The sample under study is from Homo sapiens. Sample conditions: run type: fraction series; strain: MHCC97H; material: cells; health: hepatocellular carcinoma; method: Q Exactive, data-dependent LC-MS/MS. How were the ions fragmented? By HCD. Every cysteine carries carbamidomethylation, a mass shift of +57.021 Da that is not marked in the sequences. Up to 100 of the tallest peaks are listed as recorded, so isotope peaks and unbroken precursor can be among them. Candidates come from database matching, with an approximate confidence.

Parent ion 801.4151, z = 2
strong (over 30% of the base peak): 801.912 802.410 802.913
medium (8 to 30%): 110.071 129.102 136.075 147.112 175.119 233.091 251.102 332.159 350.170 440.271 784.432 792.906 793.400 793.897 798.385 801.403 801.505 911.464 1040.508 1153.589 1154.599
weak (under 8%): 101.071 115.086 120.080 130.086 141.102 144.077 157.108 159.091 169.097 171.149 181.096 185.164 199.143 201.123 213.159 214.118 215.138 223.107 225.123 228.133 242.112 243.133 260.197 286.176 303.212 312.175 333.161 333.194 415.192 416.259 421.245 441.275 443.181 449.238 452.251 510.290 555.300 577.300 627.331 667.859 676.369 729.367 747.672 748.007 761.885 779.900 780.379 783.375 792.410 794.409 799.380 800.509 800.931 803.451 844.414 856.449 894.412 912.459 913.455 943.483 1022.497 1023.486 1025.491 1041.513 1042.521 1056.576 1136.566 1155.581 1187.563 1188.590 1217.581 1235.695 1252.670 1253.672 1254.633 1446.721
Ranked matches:
* YSVVLELNEDHRK (high, 99%)
Formula: C70H112N20O23 | Monoisotopic mass: 1600.8209 Da | Matched intensity: 42% | Cleavages seen: 10 of 12 | Organism: Homo sapiens | Observed mass: 1600.816 Da | Residues the ladder does not order: Y1-S2, N8-E9
Explained peaks: 110.07 (imm H); 129.10 (y1-18); 130.09 (y1-17); 136.08 (imm Y); 147.11 (y1); 171.15 (VV-28 internal); 185.16 (VL-28 internal); 199.14 (VV internal); 213.16 (VL internal); 215.14 (LE-28 internal); 223.11 (a2); 225.12 (LE-18 internal); 228.13 (LN internal); 233.09 (b2-18); 243.13 (LE internal); 251.10 (b2); 286.18 (SVV internal); 303.21 (y2); 332.16 (b3-18); 333.16 (b3-18 iso1); 350.17 (b3); 421.25 (a4); 440.27 (y3); 441.28 (y3 iso1); 449.24 (b4); 555.30 (y4); 577.30 (y9^2); 667.86 (y11-17^2); 676.37 (y11^2); 780.38 (y6-18); 792.41 (p-18^2); 792.91 (p-17^2); 798.39 (y6); 911.46 (y7); 912.46 (y7 iso1); 913.46 (y7 iso2); 1022.50 (y8-18); 1023.49 (y8-17); 1040.51 (y8); 1041.51 (y8 iso1); 1042.52 (y8 iso2); 1136.57 (y9-17); 1153.59 (y9); 1154.60 (y9 iso1); 1252.67 (y10); 1253.67 (y10 iso1)